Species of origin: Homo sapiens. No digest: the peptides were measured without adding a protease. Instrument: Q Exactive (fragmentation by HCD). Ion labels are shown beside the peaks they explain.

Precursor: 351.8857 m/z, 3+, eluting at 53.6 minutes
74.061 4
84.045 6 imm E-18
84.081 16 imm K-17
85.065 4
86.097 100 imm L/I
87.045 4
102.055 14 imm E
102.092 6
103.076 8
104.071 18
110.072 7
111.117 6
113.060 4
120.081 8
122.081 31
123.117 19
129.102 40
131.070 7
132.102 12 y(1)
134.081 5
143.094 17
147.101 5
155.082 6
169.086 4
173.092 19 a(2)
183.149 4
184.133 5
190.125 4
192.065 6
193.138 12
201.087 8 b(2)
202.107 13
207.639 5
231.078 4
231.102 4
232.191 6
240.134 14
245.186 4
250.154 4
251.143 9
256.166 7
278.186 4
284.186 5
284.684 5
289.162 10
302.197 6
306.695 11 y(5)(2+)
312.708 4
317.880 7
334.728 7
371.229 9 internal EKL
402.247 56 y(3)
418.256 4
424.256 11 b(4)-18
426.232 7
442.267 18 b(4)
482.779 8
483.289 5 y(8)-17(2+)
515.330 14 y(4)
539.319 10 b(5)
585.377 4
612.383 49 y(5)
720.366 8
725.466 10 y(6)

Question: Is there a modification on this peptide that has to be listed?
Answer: No.

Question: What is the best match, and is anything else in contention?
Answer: AEKLPINRL
Chance of being right: 0.99

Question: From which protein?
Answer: Sterol regulatory element-binding protein 1 (SREBF1, P36956), residues 300 to 308.